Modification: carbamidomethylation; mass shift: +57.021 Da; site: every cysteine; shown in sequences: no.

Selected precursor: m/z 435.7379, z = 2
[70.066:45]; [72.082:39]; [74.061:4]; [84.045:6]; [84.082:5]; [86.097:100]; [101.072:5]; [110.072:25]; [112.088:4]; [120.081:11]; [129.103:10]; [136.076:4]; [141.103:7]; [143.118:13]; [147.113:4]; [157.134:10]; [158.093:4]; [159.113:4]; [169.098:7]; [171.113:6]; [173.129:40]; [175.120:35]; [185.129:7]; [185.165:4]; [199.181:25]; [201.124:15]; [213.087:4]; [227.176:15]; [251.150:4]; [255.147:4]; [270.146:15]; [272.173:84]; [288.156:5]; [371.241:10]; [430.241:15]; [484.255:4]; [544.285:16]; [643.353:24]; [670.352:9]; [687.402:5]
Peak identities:
ion	m/z
y1 +R	175.120
y2 +P	272.173
y4 +PD	484.255
y6 +SV	670.352
b2 +SL	201.124
b3 +S	288.156
y1-NH3	158.093
y2-NH3	255.147
b3-H2O	270.146
a2	173.129
int(PD)	213.087
imm P	70.066
imm V	72.082
imm L/I	86.097
imm R-NH3	112.088
Best hit: SLSVPDPR
Certainty: 98%
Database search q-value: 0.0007; From protein: 3-oxoacyl-[acyl-carrier-protein] reductase FabG (fabG8, A0ABY3Z4Q9); Residues: 220-227; Organism: Streptomyces rimosus; Neutral mass: 869.461 Da; Residues the ladder does not order: S1-L2, P5-D6

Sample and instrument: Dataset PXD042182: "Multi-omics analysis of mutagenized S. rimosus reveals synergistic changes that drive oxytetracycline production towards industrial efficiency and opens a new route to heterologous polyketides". Species sampled: Streptomyces rimosus subsp. rimosus. Recorded for this sample: material: cells. Proteins were subjected to digestion with trypsin. The data come from Q Exactive HF. The software merged each recognised isotope cluster into one peak at charge 1.